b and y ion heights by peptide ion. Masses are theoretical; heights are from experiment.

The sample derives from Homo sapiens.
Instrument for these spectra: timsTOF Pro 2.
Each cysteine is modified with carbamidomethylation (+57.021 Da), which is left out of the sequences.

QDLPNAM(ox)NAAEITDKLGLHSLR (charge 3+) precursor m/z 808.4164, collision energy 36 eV
244.093:92 b2
313.193:41 y5²⁺
357.177:100 b3
454.230:68 b4
462.293:24 y8²⁺
512.294:38 y4
570.330:13 y10²⁺
625.378:40 y5
626.872:66 y11²⁺
682.399:24 y6
726.912:71 y13²⁺
786.345:45 b7
814.883:25 b15²⁺
819.452:21 y15²⁺
892.970:46 y16²⁺
923.578:36 y8
928.488:53 y17²⁺
985.510:55 y18²⁺
1025.007:10 b19²⁺
1034.036:26 y19²⁺
1038.605:11 y9
1090.578:12 y20²⁺
1148.092:51 y21²⁺
1452.817:38 y13

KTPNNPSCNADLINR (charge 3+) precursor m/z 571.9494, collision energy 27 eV
289.162:56 y2
402.246:52 y3
450.206:49 b8²⁺
488.237:26 y8²⁺
515.330:88 y4
542.746:100 b10²⁺
555.289:52 b5
580.280:76 y10²⁺
630.357:40 y5
637.301:37 y11²⁺
652.341:31 b6
701.394:95 y6
739.373:14 b7
742.849:56 y13²⁺
770.365:10 b14²⁺
815.437:56 y7
899.404:29 b8
975.468:28 y8
1199.511:28 b11
1312.595:28 b12

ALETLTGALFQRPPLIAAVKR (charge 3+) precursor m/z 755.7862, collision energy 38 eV
185.128:43 b2
314.171:9 b3
402.282:12 y3
415.219:50 b4
482.819:39 y9²⁺
528.303:41 b5
544.357:29 y5
560.869:56 y10²⁺
624.899:56 y11²⁺
629.350:9 b6
657.441:21 y6
686.372:37 b7
698.433:51 y12²⁺
748.417:42 b14²⁺
754.975:9 y13²⁺
757.409:8 b8
790.493:72 y14²⁺
819.004:75 y15²⁺
867.577:55 y8
869.528:100 y16²⁺
926.070:39 y17²⁺
964.630:53 y9
976.594:84 y18²⁺
1017.562:77 b10
1041.115:81 y19²⁺

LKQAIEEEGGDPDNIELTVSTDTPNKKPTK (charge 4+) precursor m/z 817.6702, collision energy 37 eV
242.186:16 b2
345.213:15 y3
441.282:80 b4
457.277:32 y8²⁺
554.366:49 b5
585.786:30 b11²⁺
658.364:53 y12²⁺
683.409:54 b6
708.888:72 y13²⁺
765.430:93 y14²⁺
812.451:16 b7
829.952:100 y15²⁺
869.910:89 b16²⁺
886.494:50 y16²⁺
913.547:15 y8
998.515:62 b9
1049.555:77 y19²⁺
1164.090:81 y22²⁺
1170.564:62 b11

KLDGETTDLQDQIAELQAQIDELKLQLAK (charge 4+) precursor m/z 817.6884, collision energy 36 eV
331.234:18 y3
357.213:18 b3
414.235:30 b4
430.703:44 b8²⁺
487.245:74 b9²⁺
529.316:17 y9²⁺
543.277:100 b5
551.275:94 b10²⁺
572.377:9 y5
585.858:22 y10²⁺
608.788:66 b11²⁺
644.325:76 b6
649.888:26 y11²⁺
672.818:43 b12²⁺
685.406:54 y12²⁺
700.472:61 y6
729.360:39 b13²⁺
745.373:91 b7
749.435:30 y13²⁺
805.977:9 y14²⁺
813.556:23 y7
829.399:45 b15²⁺
860.400:49 b8
870.499:53 y15²⁺
906.017:71 y16²⁺
962.559:10 y17²⁺
973.484:37 b9
985.489:20 b18²⁺
1026.589:37 y18²⁺
1057.625:31 y9
1084.102:39 y19²⁺
1101.542:27 b10
1148.131:52 y20²⁺
1170.709:40 y10
1216.569:9 b11
1298.768:23 y11
1344.628:9 b12
1369.805:18 y12
1457.712:27 b13
1497.864:24 y13

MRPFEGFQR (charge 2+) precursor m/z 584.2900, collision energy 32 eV
288.149:23 b2
450.246:4 y3
507.267:100 y4
532.270:23 b4
636.310:43 y5
661.313:31 b5
718.334:38 b6
783.378:22 y6
865.403:13 b7
880.431:58 y7
993.461:5 b8

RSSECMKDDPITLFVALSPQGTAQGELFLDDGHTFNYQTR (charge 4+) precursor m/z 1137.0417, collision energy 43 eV
619.781:27 y10²⁺
751.286:29 b6
767.355:64 b13²⁺
840.890:54 b14²⁺
890.424:72 b15²⁺
925.942:25 b16²⁺
929.448:12 y7
982.484:100 b17²⁺
994.408:11 b8
1026.000:64 b18²⁺
1056.493:48 y18²⁺
1135.527:45 y20²⁺
1138.556:87 b20²⁺
1248.083:72 y22²⁺
1291.599:55 y23²⁺
1348.141:24 y24²⁺
1383.660:48 y25²⁺
1613.794:43 y29²⁺

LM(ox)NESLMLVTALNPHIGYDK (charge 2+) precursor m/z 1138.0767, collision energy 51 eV
482.225:33 y4
504.212:42 b4
591.244:37 b5
595.309:71 y5
732.367:13 y6
829.420:62 y7
835.369:80 b7
943.463:15 y8
948.453:28 b8
1047.521:13 b9
1127.584:100 y10
1148.569:85 b10
1228.632:71 y11
1327.700:51 y12
1440.785:14 y13
1684.909:13 y15

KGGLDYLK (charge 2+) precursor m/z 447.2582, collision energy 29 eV
260.197:53 y2
356.229:12 b4
423.260:72 y3
471.256:48 b5
747.404:100 b7
765.414:34 y7

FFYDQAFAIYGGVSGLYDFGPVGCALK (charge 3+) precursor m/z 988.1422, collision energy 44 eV
260.197:93 y2
491.265:73 y4
548.286:100 y5
801.429:17 y8
919.398:38 b7
948.497:77 y9
990.436:92 b8
1131.567:100 y22²⁺
1195.596:57 y23²⁺
1226.587:25 y11
1266.583:52 b10
1483.725:17 y14

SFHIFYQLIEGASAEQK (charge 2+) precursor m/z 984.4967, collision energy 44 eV
372.167:100 b3
475.251:52 y4
485.251:99 b4
562.283:48 y5
632.319:30 b5
690.342:52 y7
795.382:32 b6
819.384:62 y8
932.468:52 y9
1173.611:14 y11
1483.743:11 y13